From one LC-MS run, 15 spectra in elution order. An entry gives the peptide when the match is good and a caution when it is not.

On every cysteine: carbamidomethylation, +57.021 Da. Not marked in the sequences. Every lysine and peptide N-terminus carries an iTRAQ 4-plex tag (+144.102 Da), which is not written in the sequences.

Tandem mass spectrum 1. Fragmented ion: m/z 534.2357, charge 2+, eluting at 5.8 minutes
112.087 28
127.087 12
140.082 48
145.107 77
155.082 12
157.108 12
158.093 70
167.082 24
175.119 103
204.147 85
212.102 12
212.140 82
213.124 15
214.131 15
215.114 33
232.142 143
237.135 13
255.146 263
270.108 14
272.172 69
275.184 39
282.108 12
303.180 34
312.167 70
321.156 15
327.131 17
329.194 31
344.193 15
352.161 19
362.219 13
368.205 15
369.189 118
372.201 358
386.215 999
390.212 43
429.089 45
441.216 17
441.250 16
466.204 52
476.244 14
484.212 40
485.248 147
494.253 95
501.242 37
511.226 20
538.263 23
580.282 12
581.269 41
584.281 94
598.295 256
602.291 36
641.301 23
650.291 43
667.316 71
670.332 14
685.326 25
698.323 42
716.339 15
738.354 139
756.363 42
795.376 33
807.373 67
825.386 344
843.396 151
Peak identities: 175.119 -> y1, 272.172 -> y2, 329.194 -> y3, 386.215 -> y4, 501.242 -> y5, 598.295 -> y6, 232.142 -> b1, 303.180 -> b2, 157.108 -> y1-H2O, 158.093 -> y1-NH3, 255.146 -> y2-NH3, 312.167 -> y3-NH3, 368.205 -> y4-H2O, 369.189 -> y4-NH3, 484.212 -> y5-NH3, 580.282 -> y6-H2O, 581.269 -> y6-NH3, 667.316 -> y7-H3PO4, 738.354 -> y8-H3PO4, 372.201 -> b3-H3PO4, 584.281 -> b5-H3PO4, 641.301 -> b6-H3PO4, 698.323 -> b7-H3PO4, 795.376 -> b8-H3PO4, 204.147 -> a1, 275.184 -> a2, 485.248 -> p-H3PO4++, 127.087 -> int. GP-CO, 155.082 -> int. GP, 212.102 -> int. GGP, 270.108 -> int. PDG, 327.131 -> int. PDGG, 112.087 -> immonium R-NH3, 145.107 -> whole tag
Likeliest peptide: SAS[+79.9663]PDGGPR - very strong
PTMs: phosphorylation on S3
Mass error: +0.2 ppm
Protein: GRB10-interacting GYF protein 1 (GIGYF1, O75420)
Protein's organism: Homo sapiens

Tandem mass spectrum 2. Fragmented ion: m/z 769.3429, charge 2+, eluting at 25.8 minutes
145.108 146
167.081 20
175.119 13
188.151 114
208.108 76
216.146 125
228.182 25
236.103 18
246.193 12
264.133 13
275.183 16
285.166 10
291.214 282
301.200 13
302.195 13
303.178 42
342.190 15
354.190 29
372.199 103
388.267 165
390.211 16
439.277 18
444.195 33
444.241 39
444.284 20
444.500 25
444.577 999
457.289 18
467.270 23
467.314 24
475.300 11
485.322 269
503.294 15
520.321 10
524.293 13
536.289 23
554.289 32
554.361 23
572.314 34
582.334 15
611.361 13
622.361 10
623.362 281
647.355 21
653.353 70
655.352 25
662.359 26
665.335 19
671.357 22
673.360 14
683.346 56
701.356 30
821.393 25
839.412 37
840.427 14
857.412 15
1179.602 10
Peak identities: 291.214 -> y1, 388.267 -> y2, 485.322 -> y3, 216.146 -> b1, 303.178 -> b2, 390.211 -> b3, 503.294 -> b4, 467.314 -> y3-H2O, 285.166 -> b2-H2O, 372.199 -> b3-H2O, 572.314 -> b5-H3PO4, 701.356 -> b6-H3PO4, 188.151 -> a1, 275.183 -> a2, 475.300 -> a4, 145.108 -> whole tag
Likeliest peptide: ASSLS[+79.9663]ESS[+79.9663]PPK - moderate; or ASSLSES[+79.9663]S[+79.9663]PPK - very weak; or ASSLS[+79.9663]ES[+79.9663]SPPK - very weak
Protein: LIM domain and actin-binding protein 1 (LIMA1, Q9UHB6)
Protein's organism: Homo sapiens

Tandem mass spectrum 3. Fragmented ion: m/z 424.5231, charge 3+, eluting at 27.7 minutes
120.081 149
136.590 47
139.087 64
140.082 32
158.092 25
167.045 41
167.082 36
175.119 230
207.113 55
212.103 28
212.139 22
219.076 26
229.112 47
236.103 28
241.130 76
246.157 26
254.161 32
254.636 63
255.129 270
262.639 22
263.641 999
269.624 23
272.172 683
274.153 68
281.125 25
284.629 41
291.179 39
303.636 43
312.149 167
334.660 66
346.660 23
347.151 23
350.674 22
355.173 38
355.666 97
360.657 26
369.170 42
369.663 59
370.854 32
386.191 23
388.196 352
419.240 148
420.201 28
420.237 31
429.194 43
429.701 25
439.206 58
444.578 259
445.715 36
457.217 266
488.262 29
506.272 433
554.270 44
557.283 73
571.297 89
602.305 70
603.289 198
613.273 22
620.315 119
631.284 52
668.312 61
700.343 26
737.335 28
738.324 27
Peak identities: 175.119 -> y1, 272.172 -> y2, 136.590 -> y2++, 419.240 -> y3, 506.272 -> y4, 620.315 -> y5, 274.153 -> b1, 388.196 -> b2, 158.092 -> y1-NH3, 254.161 -> y2-H2O, 488.262 -> y4-H2O, 602.305 -> y5-H2O, 603.289 -> y5-NH3, 700.343 -> y6-NH3, 350.674 -> y6-NH3++, 457.217 -> b3-H3PO4, 554.270 -> b4-H3PO4, 668.312 -> b5-H3PO4, 246.157 -> a1, 212.103 -> int. PN, 120.081 -> immonium F, 420.237 -> y3 M+1
Likeliest peptide: ENS[+79.9663]PNSFPR - very strong
PTMs: phosphorylation on S3
Mass error: +0.7 ppm
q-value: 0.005
Protein: RAB11-binding protein RELCH (RELCH, Q9P260)
Protein's organism: Homo sapiens

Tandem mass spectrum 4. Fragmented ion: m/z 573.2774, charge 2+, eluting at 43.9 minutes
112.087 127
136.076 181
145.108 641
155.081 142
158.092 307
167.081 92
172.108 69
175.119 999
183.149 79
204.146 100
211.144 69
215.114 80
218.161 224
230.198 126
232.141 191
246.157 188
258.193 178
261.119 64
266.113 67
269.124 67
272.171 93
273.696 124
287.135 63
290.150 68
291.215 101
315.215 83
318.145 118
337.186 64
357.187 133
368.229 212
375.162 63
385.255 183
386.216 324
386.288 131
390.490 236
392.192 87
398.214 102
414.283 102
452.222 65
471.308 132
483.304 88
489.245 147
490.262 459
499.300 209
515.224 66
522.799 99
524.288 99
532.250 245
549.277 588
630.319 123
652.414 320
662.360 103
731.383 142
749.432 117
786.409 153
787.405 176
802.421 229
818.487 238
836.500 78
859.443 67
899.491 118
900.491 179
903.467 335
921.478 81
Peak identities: 175.119 -> y1, 232.141 -> y2, 452.222 -> y4, 549.277 -> y5, 662.360 -> y6, 246.157 -> b1, 158.092 -> y1-NH3, 215.114 -> y2-NH3, 532.250 -> y5-NH3, 731.383 -> y7-H3PO4, 802.421 -> y8-H3PO4, 386.216 -> b3-H3PO4, 499.300 -> b4-H3PO4, 218.161 -> a1, 524.288 -> p-H3PO4++, 318.145 -> int. PGY, 375.162 -> int. PGYG, 112.087 -> immonium R-NH3, 136.076 -> immonium Y, 145.108 -> whole tag
Likeliest peptide: TAS[+79.9663]LPGYGR - very strong
PTMs: phosphorylation on S3
Mass error: +0.2 ppm
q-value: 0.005
Protein: Actin-binding LIM protein 1 (ABLIM1, O14639)
Protein's organism: Homo sapiens

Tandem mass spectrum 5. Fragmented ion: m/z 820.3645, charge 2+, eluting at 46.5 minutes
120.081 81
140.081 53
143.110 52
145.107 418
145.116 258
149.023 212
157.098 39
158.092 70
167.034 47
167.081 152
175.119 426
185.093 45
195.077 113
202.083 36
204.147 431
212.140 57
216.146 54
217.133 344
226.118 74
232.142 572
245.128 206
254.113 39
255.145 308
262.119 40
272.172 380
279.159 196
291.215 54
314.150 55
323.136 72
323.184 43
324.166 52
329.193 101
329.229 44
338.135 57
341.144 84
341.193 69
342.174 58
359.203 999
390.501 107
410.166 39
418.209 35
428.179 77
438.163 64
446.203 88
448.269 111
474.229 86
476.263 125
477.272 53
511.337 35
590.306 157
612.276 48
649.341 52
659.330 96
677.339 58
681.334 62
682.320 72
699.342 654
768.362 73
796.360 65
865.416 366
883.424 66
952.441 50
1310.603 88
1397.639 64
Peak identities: 175.119 -> y1, 272.172 -> y2, 359.203 -> y3, 474.229 -> y4, 699.342 -> y6, 232.142 -> b1, 329.193 -> b2, 476.263 -> b3, 590.306 -> b4, 677.339 -> b5, 158.092 -> y1-NH3, 255.145 -> y2-NH3, 341.193 -> y3-H2O, 342.174 -> y3-NH3, 681.334 -> y6-H2O, 682.320 -> y6-NH3, 768.362 -> y7-H3PO4, 865.416 -> y8-H3PO4, 952.441 -> y9-H3PO4, 1310.603 -> y12-H3PO4, 659.330 -> b5-H2O, 204.147 -> a1, 448.269 -> a3, 649.341 -> a5, 157.098 -> int. SP-CO, 167.081 -> int. SP-H2O, 185.093 -> int. SP, 202.083 -> int. NS, 217.133 -> int. PF-CO, 226.118 -> int. PQ, 245.128 -> int. PF, 262.119 -> int. FN, 341.144 -> int. PQD, 428.179 -> int. PQDS, 446.203 -> int. PFNS, 120.081 -> immonium F, 145.107 -> whole tag, 477.272 -> b3 M+1
Likeliest peptide: SPFNSPS[+79.9663]PQDSPR - strong
PTMs: phosphorylation on S7
Mass error: -1.0 ppm
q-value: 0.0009
Protein: Nuclear factor 1 C-type (NFIC, P08651)
Protein's organism: Homo sapiens

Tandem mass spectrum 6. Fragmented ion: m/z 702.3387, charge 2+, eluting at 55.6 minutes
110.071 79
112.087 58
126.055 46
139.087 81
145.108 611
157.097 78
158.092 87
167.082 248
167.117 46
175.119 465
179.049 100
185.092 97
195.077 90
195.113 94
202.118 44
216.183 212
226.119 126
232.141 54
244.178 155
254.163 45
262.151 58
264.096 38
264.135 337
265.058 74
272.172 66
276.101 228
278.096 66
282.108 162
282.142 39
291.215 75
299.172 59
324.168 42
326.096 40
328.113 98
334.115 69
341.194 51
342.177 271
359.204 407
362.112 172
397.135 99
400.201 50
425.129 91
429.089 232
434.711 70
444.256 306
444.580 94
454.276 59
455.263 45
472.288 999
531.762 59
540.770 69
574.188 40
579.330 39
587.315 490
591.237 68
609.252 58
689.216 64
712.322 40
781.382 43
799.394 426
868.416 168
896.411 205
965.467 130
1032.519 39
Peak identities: 175.119 -> y1, 262.151 -> y2, 359.204 -> y3, 472.288 -> y4, 587.315 -> y5, 799.394 -> y7, 400.201 -> y7++, 244.178 -> b1, 158.092 -> y1-NH3, 341.194 -> y3-H2O, 342.177 -> y3-NH3, 454.276 -> y4-H2O, 455.263 -> y4-NH3, 781.382 -> y7-H2O, 868.416 -> y8-H3PO4, 434.711 -> y8-H3PO4++, 965.467 -> y9-H3PO4, 531.762 -> y10-H3PO4++, 216.183 -> a1, 157.097 -> int. PS-CO, 167.082 -> int. PS-H2O, 167.117 -> int. PP-CO, 185.092 -> int. PS, 195.113 -> int. PP, 265.058 -> int. PS[+79.9663], 328.113 -> int. PDD, 362.112 -> int. PPS[+79.9663], 574.188 -> int. PPS[+79.9663]PD, 689.216 -> int. PPS[+79.9663]PDD, 112.087 -> immonium R-NH3, 145.108 -> whole tag
Likeliest peptide: VPPS[+79.9663]PDDLPSR - very strong
PTMs: phosphorylation on S4
Mass error: +0.9 ppm
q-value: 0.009
Protein: Synaptotagmin-like protein 1 (SYTL1, Q8IYJ3)
Protein's organism: Homo sapiens

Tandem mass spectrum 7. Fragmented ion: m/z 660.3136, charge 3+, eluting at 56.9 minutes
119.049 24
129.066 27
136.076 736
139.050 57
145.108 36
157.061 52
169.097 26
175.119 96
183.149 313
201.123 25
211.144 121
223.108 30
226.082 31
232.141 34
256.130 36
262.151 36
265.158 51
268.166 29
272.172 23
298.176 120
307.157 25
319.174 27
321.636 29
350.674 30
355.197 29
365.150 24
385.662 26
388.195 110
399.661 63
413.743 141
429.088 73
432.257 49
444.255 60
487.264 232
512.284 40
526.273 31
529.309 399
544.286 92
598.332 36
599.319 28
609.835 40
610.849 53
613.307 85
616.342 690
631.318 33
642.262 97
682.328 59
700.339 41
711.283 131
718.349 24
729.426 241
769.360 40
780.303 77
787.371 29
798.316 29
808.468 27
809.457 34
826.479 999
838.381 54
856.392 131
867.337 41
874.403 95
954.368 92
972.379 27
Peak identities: 175.119 -> y1, 262.151 -> y2, 432.257 -> y4, 529.309 -> y5, 265.158 -> y5++, 616.342 -> y6, 729.426 -> y7, 826.479 -> y8, 413.743 -> y8++, 874.403 -> y17++, 232.141 -> b1, 319.174 -> b2, 642.262 -> b5, 512.284 -> y5-NH3, 598.332 -> y6-H2O, 599.319 -> y6-NH3, 808.468 -> y8-H2O, 809.457 -> y8-NH3, 388.195 -> b3-H3PO4, 487.264 -> b4-H3PO4, 544.286 -> b5-H3PO4, 631.318 -> b6-H3PO4, 711.283 -> b6-H2O, 718.349 -> b7-H3PO4, 798.316 -> b7-H2O, 972.379 -> b9-H2O, 169.097 -> int. PA, 183.149 -> int. PI-CO, 201.123 -> int. IS, 211.144 -> int. PI, 256.130 -> int. SPA, 268.166 -> int. PAV, 298.176 -> int. PIS, 355.197 -> int. SPAV, 136.076 -> immonium Y, 145.108 -> whole tag
Likeliest peptide: SSS[+79.9663]VGSSSSYPISPAVSR - strong; or SS[+79.9663]SVGSSSSYPISPAVSR - very weak
PTMs: phosphorylation on S3
Mass error: +1.2 ppm
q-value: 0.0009
Protein: Plectin (PLEC, Q15149)
Protein's organism: Homo sapiens

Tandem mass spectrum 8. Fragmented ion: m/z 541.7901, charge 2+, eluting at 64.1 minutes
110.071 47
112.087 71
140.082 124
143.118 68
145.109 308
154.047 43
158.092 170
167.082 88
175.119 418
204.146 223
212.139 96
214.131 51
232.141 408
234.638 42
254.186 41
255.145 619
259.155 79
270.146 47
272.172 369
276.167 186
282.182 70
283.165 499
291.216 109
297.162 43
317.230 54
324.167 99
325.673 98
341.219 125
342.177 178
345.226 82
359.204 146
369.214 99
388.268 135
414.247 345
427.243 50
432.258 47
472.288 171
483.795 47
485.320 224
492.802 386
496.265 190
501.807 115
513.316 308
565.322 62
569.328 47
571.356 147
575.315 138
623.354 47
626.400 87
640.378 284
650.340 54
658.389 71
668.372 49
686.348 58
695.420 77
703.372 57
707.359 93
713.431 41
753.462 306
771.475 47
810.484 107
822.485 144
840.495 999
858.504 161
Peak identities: 175.119 -> y1, 272.172 -> y2, 359.204 -> y3, 472.288 -> y4, 571.356 -> y5, 232.141 -> b1, 345.226 -> b2, 158.092 -> y1-NH3, 255.145 -> y2-NH3, 342.177 -> y3-NH3, 640.378 -> y6-H3PO4, 753.462 -> y7-H3PO4, 414.247 -> b3-H3PO4, 513.316 -> b4-H3PO4, 626.400 -> b5-H3PO4, 713.431 -> b6-H3PO4, 810.484 -> b7-H3PO4, 204.146 -> a1, 317.230 -> a2, 492.802 -> p-H3PO4++, 112.087 -> immonium R-NH3, 145.109 -> whole tag
Likeliest peptide: SLS[+79.9663]VLSPR - very strong
PTMs: phosphorylation on S3
Mass error: +0.2 ppm
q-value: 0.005
Protein: Smoothelin (SMTN, P53814)
Protein's organism: Homo sapiens

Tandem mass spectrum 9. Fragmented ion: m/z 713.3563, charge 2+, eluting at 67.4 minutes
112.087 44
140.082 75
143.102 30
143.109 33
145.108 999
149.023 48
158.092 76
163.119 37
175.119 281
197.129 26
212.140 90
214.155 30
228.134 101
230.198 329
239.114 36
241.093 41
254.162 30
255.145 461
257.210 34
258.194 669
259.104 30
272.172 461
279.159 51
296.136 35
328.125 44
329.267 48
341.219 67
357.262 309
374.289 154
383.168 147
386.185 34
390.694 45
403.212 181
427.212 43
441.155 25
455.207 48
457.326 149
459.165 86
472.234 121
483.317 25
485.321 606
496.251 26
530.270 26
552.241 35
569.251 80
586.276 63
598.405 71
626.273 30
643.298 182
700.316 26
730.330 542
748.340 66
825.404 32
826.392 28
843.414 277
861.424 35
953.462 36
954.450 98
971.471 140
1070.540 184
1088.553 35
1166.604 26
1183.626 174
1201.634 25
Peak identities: 175.119 -> y1, 272.172 -> y2, 403.212 -> y3, 258.194 -> b1, 357.262 -> b2, 485.321 -> b3, 598.405 -> b4, 158.092 -> y1-NH3, 254.162 -> y2-H2O, 255.145 -> y2-NH3, 386.185 -> y3-NH3, 472.234 -> y4-H3PO4, 586.276 -> y5-H3PO4, 643.298 -> y6-H3PO4, 730.330 -> y7-H3PO4, 843.414 -> y8-H3PO4, 971.471 -> y9-H3PO4, 1070.540 -> y10-H3PO4, 230.198 -> a1, 329.267 -> a2, 457.326 -> a3, 228.134 -> int. VQ, 241.093 -> int. SGN-H2O, 259.104 -> int. SGN, 341.219 -> int. VQI, 112.087 -> immonium R-NH3, 145.108 -> whole tag
Likeliest peptide: IVQISGNS[+79.9663]MPR - very strong
PTMs: phosphorylation on S8
Mass error: +0.8 ppm
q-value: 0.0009
Protein: SAFB-like transcription modulator (SLTM, Q9NWH9)
Protein's organism: Homo sapiens

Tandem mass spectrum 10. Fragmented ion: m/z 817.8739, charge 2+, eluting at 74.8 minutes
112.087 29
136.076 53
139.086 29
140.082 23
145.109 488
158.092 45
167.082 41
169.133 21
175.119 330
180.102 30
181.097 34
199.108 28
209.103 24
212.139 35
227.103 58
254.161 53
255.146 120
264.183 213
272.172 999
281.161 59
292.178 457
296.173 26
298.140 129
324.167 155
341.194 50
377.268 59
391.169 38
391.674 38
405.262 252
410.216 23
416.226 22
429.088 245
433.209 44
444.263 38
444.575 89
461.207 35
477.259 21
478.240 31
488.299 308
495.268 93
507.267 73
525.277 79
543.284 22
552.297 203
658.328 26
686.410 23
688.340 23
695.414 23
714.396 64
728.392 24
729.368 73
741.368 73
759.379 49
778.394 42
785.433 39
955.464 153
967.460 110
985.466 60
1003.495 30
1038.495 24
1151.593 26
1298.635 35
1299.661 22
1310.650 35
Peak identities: 175.119 -> y1, 272.172 -> y2, 292.178 -> b1, 405.262 -> b2, 552.297 -> b3, 778.394 -> b5, 158.092 -> y1-NH3, 254.161 -> y2-H2O, 255.146 -> y2-NH3, 341.194 -> y3-H3PO4, 525.277 -> y5-H3PO4, 688.340 -> y6-H3PO4, 759.379 -> y7-H3PO4, 985.466 -> y9-H3PO4, 488.299 -> b3-CH4SO, 714.396 -> b5-CH4SO, 785.433 -> b6-CH4SO, 264.183 -> a1, 377.268 -> a2, 199.108 -> int. PE-CO, 227.103 -> int. PE, 298.140 -> int. PEA, 461.207 -> int. PEAY, 112.087 -> immonium R-NH3, 136.076 -> immonium Y, 145.109 -> whole tag
Likeliest peptide: FLM[+15.9949]PEAYPSS[+79.9663]PR - very strong
PTMs: oxidation on M3 and phosphorylation on S10
Mass error: -0.1 ppm
Protein: Signal-induced proliferation-associated 1-like protein 1 (SIPA1L1, O43166)
Protein's organism: Homo sapiens

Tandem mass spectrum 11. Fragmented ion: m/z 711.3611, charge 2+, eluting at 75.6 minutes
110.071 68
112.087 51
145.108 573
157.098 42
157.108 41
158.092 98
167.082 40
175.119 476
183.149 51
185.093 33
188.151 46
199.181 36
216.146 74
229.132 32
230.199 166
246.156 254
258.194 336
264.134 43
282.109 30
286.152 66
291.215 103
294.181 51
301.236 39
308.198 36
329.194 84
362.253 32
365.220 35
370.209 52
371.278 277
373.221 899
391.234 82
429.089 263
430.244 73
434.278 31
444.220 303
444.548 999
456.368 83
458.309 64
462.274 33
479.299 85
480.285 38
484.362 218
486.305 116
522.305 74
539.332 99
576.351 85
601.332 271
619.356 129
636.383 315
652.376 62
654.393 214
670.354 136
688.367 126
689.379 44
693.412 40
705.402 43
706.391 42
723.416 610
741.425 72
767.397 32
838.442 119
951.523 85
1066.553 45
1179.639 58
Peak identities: 175.119 -> y1, 246.156 -> y2, 258.194 -> b1, 373.221 -> b2, 486.305 -> b3, 601.332 -> b4, 688.367 -> b5, 157.108 -> y1-H2O, 158.092 -> y1-NH3, 229.132 -> y2-NH3, 329.194 -> y3-H3PO4, 539.332 -> y5-H3PO4, 636.383 -> y6-H3PO4, 723.416 -> y7-H3PO4, 838.442 -> y8-H3PO4, 951.523 -> y9-H3PO4, 1066.553 -> y10-H3PO4, 670.354 -> b5-H2O, 230.199 -> a1, 458.309 -> a3, 157.098 -> int. SP-CO, 167.082 -> int. SP-H2O, 185.093 -> int. SP, 308.198 -> int. PPI, 112.087 -> immonium R-NH3, 145.108 -> whole tag, 689.379 -> b5 M+1
Likeliest peptide: LDIDSPPIT[+79.9663]AR - strong; or LDIDS[+79.9663]PPITAR - very weak
PTMs: phosphorylation on T9
Mass error: -0.6 ppm
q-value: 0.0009
Protein: Pyruvate kinase PKM (PKM, P14618)
Protein's organism: Homo sapiens

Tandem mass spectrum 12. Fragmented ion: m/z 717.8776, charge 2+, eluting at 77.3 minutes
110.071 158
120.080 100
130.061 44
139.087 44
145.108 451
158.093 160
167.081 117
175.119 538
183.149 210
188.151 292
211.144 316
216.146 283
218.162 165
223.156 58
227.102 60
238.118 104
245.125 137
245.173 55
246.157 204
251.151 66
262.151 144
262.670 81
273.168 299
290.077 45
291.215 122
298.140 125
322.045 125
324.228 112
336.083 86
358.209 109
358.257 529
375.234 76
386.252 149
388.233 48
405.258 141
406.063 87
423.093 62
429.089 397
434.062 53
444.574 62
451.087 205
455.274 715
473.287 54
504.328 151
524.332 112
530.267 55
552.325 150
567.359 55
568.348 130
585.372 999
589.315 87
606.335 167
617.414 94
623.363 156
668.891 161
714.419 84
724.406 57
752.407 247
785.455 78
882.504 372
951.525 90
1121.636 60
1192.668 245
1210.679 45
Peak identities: 175.119 -> y1, 262.151 -> y2, 375.234 -> y3, 585.372 -> y5, 714.419 -> y6, 785.455 -> y7, 882.504 -> y8, 216.146 -> b1, 273.168 -> b2, 386.252 -> b3, 158.093 -> y1-NH3, 245.125 -> y2-NH3, 358.209 -> y3-NH3, 567.359 -> y5-H2O, 568.348 -> y5-NH3, 951.525 -> y9-H3PO4, 1121.636 -> y11-H3PO4, 455.274 -> b4-H3PO4, 552.325 -> b5-H3PO4, 623.363 -> b6-H3PO4, 752.407 -> b7-H3PO4, 188.151 -> a1, 245.173 -> a2, 358.257 -> a3, 668.891 -> p-H3PO4++, 183.149 -> int. PL-CO, 211.144 -> int. PL, 227.102 -> int. EP, 298.140 -> int. PAE, 324.228 -> int. PLL, 145.108 -> whole tag
Likeliest peptide: AGLS[+79.9663]PAEPLLSR - very strong
PTMs: phosphorylation on S4
Mass error: +0.4 ppm
Protein: Mediator of RNA polymerase II transcription subunit 26 (MED26, O95402)
Protein's organism: Homo sapiens

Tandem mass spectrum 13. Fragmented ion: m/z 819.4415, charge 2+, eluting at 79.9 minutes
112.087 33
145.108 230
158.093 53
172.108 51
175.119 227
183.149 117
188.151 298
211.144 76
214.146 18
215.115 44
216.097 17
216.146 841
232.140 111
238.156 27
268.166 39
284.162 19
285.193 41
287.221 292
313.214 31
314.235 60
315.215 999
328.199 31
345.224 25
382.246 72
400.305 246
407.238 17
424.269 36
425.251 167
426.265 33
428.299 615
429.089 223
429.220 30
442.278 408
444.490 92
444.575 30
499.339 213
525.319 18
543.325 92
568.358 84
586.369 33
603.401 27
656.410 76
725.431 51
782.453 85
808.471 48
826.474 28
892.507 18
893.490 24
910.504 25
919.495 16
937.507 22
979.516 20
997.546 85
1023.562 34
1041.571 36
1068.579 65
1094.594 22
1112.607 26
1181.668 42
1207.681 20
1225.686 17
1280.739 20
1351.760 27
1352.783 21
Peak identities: 175.119 -> y1, 232.140 -> y2, 345.224 -> y3, 442.278 -> y4, 543.325 -> y5, 656.410 -> y6, 216.146 -> b1, 315.215 -> b2, 428.299 -> b3, 499.339 -> b4, 586.369 -> b5, 158.093 -> y1-NH3, 215.115 -> y2-NH3, 328.199 -> y3-NH3, 424.269 -> y4-H2O, 425.251 -> y4-NH3, 525.319 -> y5-H2O, 725.431 -> y7-H3PO4, 826.474 -> y8-H3PO4, 1041.571 -> y10-H3PO4, 1112.607 -> y11-H3PO4, 1225.686 -> y12-H3PO4, 568.358 -> b5-H2O, 188.151 -> a1, 287.221 -> a2, 400.305 -> a3, 183.149 -> int. PL-CO, 211.144 -> int. PL, 216.097 -> int. SQ, 268.166 -> int. PLG, 112.087 -> immonium R-NH3, 145.108 -> whole tag
Likeliest peptide: AVLASQTS[+79.9663]LTPLGR - moderate; or AVLASQT[+79.9663]SLTPLGR - very weak
Protein: Syntaxin-binding protein 4 (STXBP4, Q6ZWJ1)
Protein's organism: Homo sapiens

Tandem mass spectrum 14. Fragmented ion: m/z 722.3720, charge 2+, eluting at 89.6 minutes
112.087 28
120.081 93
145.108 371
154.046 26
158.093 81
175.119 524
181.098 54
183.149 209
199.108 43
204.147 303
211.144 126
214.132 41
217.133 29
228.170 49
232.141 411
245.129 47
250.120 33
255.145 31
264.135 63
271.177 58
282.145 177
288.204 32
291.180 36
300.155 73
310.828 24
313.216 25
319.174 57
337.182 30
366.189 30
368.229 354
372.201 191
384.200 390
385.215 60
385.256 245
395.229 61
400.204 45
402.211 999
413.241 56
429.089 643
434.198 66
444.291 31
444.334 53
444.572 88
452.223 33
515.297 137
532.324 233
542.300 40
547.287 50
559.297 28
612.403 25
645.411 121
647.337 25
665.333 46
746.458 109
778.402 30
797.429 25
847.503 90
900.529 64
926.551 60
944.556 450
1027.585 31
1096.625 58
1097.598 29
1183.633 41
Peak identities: 175.119 -> y1, 288.204 -> y2, 385.256 -> y3, 532.324 -> y4, 645.411 -> y5, 746.458 -> y6, 847.503 -> y7, 944.556 -> y8, 232.141 -> b1, 319.174 -> b2, 158.093 -> y1-NH3, 271.177 -> y2-NH3, 368.229 -> y3-NH3, 515.297 -> y4-NH3, 926.551 -> y8-H2O, 1027.585 -> y9-H3PO4, 402.211 -> b3-H3PO4, 204.147 -> a1, 291.180 -> a2, 181.098 -> int. PT-H2O, 183.149 -> int. PI-CO, 199.108 -> int. PT, 211.144 -> int. PI, 217.133 -> int. FP-CO, 245.129 -> int. FP, 282.145 -> int. PTT-H2O, 300.155 -> int. PTT, 413.241 -> int. PTTI, 112.087 -> immonium R-NH3, 120.081 -> immonium F, 145.108 -> whole tag
Likeliest peptide: SST[+79.9663]PTTIFPIR - very strong
PTMs: phosphorylation on T3
Mass error: +0.1 ppm
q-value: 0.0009
Protein: THO complex subunit 6 (THOC6, Q86W42)
Protein's organism: Homo sapiens

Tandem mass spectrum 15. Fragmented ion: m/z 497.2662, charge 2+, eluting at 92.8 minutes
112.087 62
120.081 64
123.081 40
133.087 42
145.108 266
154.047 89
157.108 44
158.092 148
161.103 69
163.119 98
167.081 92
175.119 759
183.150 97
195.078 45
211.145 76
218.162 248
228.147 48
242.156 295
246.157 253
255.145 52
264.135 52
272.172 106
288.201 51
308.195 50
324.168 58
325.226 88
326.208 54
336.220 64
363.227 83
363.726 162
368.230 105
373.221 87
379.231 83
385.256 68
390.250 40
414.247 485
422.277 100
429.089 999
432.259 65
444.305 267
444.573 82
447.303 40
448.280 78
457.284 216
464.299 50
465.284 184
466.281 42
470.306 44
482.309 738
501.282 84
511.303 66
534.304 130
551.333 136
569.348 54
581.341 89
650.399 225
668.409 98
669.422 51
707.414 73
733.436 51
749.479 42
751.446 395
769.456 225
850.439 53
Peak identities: 175.119 -> y1, 288.201 -> y2, 385.256 -> y3, 482.309 -> y4, 246.157 -> b1, 157.108 -> y1-H2O, 158.092 -> y1-NH3, 368.230 -> y3-NH3, 464.299 -> y4-H2O, 465.284 -> y4-NH3, 551.333 -> y5-H3PO4, 650.399 -> y6-H3PO4, 414.247 -> b3-H3PO4, 511.303 -> b4-H3PO4, 218.162 -> a1, 448.280 -> p-H3PO4++, 308.195 -> int. PPI, 112.087 -> immonium R-NH3, 145.108 -> whole tag, 466.281 -> y4-NH3 M+1
Likeliest peptide: TVS[+79.9663]PPIR - very strong
PTMs: phosphorylation on S3
Mass error: +0.1 ppm
Protein: LIM domain and actin-binding protein 1 (LIMA1, Q9UHB6)
Protein's organism: Homo sapiens

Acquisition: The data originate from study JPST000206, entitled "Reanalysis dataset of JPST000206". Source organism: Homo sapiens. Experimental condition: strain: HCT116; material: cells; extract: IMAC phosphopeptide enrichment; itraq mix: metastatic clone (116, 117) and non-metastatic parent clone (114, 115). Cleaved with trypsin. Tandem mass spectra were obtained on LTQ Orbitrap Velos.